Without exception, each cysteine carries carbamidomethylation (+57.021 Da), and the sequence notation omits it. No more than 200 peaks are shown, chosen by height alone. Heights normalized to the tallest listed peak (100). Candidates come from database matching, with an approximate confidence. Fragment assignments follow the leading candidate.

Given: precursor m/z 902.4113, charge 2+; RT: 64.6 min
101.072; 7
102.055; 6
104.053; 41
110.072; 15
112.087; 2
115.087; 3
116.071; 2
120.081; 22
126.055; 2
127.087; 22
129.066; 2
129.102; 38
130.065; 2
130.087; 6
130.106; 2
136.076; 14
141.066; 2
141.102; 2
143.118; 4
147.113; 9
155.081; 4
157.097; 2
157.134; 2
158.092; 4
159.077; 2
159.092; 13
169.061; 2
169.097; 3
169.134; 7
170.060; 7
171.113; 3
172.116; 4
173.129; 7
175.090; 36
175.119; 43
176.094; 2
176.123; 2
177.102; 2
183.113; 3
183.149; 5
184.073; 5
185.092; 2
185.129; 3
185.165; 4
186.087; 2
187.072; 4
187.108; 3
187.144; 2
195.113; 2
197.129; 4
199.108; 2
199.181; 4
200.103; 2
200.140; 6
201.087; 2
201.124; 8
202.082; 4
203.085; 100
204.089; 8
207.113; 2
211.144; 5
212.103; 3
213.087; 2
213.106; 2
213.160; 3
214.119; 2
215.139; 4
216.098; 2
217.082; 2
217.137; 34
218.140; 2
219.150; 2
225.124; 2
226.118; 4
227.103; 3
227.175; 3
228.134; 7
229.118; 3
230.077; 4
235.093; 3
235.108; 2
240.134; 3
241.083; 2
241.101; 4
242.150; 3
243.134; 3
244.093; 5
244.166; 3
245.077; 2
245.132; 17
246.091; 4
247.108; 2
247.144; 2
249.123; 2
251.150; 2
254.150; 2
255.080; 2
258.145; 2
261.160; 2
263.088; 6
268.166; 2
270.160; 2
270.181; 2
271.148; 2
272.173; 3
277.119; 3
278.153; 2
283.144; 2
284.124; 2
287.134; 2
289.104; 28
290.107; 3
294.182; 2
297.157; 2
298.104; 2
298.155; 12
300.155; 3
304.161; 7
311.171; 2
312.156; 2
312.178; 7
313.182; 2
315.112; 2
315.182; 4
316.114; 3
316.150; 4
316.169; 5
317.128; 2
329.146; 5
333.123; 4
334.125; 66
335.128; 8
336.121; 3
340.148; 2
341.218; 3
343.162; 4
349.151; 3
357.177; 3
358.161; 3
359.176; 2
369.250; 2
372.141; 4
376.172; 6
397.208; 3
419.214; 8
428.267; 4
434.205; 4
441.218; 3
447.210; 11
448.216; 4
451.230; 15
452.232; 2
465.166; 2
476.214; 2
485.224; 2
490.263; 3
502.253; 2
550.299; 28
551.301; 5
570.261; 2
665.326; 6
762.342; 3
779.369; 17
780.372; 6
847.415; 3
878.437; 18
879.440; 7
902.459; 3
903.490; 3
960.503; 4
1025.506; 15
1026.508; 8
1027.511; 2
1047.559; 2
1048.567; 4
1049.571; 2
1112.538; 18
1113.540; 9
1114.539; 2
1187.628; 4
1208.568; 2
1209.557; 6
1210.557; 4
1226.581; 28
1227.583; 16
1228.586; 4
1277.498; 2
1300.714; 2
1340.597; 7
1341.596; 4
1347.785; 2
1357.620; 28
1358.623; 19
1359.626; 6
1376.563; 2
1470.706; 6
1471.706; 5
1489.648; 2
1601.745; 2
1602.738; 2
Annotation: b2 at 203.085, b3 at 334.125, y1 at 175.119, imm M at 104.053, a2 at 175.090, internal-MI-CO at 217.137, y4 at 550.299, y10 at 1226.581, y11 at 1357.620, imm F at 120.081, y11 isotope at 1358.623, y7 at 878.437, y9 at 1112.538, internal-MI at 245.132, y6 at 779.369, y10 isotope at 1227.583, y8 at 1025.506, y3 at 451.230, b4 at 447.210, y9 isotope at 1113.540, b3 isotope at 335.128, a4 at 419.214, y8 isotope at 1026.508, b2 isotope at 204.089, y11-NH3 at 1340.597, y2 at 304.161, y7 isotope at 879.440, y6 isotope at 780.372, y10-NH3 at 1209.557, imm E at 102.055, y11 2nd isotope at 1359.626, internal-MM at 263.088, y5 at 665.326, y12 at 1470.706, internal-MMI at 376.172, y4 isotope at 551.301, internal-VND at 329.146, y12 isotope at 1471.706, internal-NS-H2O at 184.073, y1-NH3 at 158.092, internal-MN at 246.091, y10 2nd isotope at 1228.586, y11-NH3 isotope at 1341.596, internal-NS at 202.082, internal-MNS at 333.123, y10-NH3 isotope at 1210.557, y3-NH3 at 434.205, internal-ND at 230.077, internal-NSFV at 448.216, internal-NSF at 349.151, b3-H2O at 316.114, y6-NH3 at 762.342, internal-MM-CO at 235.093, internal-FE at 277.119, y9 2nd isotope at 1114.539, internal-SF at 235.108, y2-NH3 at 287.134, imm R-NH3 at 112.087, y1 isotope at 176.123, internal-FV at 247.144, y3 isotope at 452.232, internal-VN at 214.119, internal-MNS-H2O at 315.112, internal-FV-CO at 219.150, internal-MI-CO isotope at 218.140, a2 isotope at 176.094, internal-IMN at 359.176, y10-H2O at 1208.568, internal-FVND at 476.214, y13 isotope at 1602.738, internal-FE-CO at 249.123, internal-SF-CO at 207.113, y8 2nd isotope at 1027.511, y13 at 1601.745
Top candidate: AMMIMNSFVNDVFER
Reliability: 90%
Could also be: -
Elemental formula: C78H122N20O23S3; Theoretical neutral mass: 1802.8154 Da; Mass error: -4.1 ppm; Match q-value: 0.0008; Observed mass: 1802.808 Da; Residues whose order the peaks leave open: A1-M2

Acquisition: The sample under study is from Macrostomum lignano. Recorded for this sample: strain: DV1. The proteins had been digested by trypsin. Instrument: Q Exactive (fragmentation by HCD).